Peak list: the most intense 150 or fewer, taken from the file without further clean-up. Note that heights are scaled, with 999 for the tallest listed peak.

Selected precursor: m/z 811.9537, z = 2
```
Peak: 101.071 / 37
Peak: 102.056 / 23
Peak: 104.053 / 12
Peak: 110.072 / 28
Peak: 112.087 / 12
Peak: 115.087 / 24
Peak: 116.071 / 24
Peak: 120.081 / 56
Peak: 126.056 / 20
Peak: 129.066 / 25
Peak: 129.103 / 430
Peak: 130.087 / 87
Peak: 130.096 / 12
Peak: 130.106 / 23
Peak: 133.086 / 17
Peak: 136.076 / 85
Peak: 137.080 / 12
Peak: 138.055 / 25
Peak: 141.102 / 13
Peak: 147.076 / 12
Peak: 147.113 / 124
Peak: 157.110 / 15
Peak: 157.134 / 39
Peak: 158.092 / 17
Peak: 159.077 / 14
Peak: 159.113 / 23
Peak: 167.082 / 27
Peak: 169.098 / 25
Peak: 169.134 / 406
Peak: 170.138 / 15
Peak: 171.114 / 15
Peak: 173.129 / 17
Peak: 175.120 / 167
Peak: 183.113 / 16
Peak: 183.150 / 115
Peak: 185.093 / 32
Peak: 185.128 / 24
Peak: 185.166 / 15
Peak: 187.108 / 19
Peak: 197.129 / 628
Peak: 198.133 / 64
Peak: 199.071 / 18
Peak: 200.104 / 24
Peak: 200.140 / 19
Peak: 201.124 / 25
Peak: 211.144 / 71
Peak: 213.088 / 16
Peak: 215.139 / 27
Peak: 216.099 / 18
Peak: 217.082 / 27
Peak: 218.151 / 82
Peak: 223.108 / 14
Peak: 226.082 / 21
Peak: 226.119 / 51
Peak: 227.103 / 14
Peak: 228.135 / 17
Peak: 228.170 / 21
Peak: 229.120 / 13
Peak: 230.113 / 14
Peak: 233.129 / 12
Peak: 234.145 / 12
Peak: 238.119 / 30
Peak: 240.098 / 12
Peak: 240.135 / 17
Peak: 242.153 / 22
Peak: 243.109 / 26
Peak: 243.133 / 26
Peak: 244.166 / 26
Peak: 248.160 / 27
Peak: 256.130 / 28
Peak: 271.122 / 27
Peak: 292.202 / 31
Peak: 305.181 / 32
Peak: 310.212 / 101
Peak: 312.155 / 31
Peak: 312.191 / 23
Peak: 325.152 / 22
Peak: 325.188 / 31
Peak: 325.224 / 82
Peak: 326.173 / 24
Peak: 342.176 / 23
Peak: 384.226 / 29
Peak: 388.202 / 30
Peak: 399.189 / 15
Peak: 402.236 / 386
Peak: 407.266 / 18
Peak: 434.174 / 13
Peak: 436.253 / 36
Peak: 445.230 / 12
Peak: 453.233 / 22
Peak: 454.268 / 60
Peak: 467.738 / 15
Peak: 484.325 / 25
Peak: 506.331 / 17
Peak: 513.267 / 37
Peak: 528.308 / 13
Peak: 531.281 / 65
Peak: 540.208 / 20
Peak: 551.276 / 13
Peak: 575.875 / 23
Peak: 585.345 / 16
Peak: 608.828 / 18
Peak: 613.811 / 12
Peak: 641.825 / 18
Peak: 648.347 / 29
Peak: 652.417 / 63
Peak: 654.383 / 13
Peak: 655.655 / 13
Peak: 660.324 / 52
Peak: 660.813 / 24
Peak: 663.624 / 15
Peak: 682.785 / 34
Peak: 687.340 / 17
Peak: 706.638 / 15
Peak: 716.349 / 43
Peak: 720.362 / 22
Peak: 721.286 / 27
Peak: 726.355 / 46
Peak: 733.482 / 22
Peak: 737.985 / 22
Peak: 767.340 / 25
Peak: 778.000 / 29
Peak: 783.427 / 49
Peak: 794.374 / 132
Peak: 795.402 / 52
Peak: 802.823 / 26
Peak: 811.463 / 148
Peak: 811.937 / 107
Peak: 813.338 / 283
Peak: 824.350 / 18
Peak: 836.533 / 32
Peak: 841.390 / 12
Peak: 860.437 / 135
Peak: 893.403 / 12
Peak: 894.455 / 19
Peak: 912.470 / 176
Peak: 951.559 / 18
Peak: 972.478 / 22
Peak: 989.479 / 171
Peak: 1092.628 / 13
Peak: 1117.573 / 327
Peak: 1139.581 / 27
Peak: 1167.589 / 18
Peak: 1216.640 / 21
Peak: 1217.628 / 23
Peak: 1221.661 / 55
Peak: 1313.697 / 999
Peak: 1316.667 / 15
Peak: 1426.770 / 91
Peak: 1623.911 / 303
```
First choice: VPIPVKESIEEPSAK
Confidence in the match: 0.99
Modified residues: none
Precursor error: +0.1 ppm
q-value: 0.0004
Protein match: U5 small nuclear ribonucleoprotein 200 kDa helicase (SNRNP200, O75643)
Location: 1044-1058
Organism: Homo sapiens
Stretches of unproven order: V1-P2, S8-I9
Peak assignments:
E immonium 102.06
y1-18 129.10
y1-17 130.09
y1-18 isotope 130.11
y1 147.11
SA internal 159.08
PS-18 internal 167.08
a2 169.13
a2 isotope 170.14
PI-28 internal 183.15
PS internal 185.09
b2 197.13
b2 isotope 198.13
ES-18 internal 199.07
y2-18 200.14
y2-17 201.12
PI internal 211.14
IE-28 internal 215.14
ES internal 217.08
y2 218.15
EP internal 227.10
VK internal 228.17
PSA-18 internal 238.12
IE internal 243.13
PSA internal 256.13
b3-18 292.20
y3 305.18
b3 310.21
PVK internal 325.22
y4-18 384.23
y4 402.24
b4 407.27
PVKE internal 454.27
b5 506.33
y5-18 513.27
y5 531.28
y11^2+ 608.83
y12-18^2+ 648.35
PVKESI internal 654.38
y6 660.32
y8 860.44
y9 989.48
b10 1092.63
y10 1117.57
y11 1216.64
b11 1221.66
y12 1313.70
y13 1426.77

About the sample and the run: Sampled organism(s): Homo sapiens. Sample conditions: strain: HCT116 RAD21-mAID-mClover OsTIR1; material: chromatin-bound protein immunoprecipitate. Proteins were subjected to digestion with trypsin. Instrument | Q Exactive. Fragments with a clear isotope pattern were recalculated as singly charged ions.